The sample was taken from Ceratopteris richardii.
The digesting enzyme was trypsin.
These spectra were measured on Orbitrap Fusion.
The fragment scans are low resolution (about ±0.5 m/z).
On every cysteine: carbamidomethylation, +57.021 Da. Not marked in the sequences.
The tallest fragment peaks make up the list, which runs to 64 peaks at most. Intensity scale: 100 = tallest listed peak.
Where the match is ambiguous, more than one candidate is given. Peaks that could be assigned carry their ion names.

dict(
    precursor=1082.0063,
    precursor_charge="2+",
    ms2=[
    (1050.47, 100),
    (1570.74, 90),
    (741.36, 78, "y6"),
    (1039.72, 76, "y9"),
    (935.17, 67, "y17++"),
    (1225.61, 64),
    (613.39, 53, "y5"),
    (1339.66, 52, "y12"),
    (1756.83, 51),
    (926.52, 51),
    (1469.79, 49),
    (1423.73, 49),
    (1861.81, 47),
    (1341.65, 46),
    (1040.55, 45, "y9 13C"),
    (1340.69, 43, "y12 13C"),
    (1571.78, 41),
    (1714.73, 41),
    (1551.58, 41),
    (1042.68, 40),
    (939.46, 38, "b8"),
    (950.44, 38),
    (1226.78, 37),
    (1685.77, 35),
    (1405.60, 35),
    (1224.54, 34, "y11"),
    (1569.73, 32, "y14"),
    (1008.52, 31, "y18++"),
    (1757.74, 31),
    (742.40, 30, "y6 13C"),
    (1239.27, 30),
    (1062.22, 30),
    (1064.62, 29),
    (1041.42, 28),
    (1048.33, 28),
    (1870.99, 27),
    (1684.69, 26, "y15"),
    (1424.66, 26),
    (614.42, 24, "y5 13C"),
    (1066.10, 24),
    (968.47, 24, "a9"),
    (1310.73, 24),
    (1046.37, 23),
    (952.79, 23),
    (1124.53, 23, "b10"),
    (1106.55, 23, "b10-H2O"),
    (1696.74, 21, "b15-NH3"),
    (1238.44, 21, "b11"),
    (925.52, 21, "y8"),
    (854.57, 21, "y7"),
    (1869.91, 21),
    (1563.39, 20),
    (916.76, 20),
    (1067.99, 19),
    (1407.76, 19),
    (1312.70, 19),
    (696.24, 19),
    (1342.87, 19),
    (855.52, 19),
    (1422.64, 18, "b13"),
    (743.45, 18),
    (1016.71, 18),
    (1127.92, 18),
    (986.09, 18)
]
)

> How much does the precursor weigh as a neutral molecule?
The calculation (m/z − 1.00728) × 2 returns 2161.998 Da.

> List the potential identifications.
- FM[Oxidation]IADTEDGQNAIQYFGVK	0.99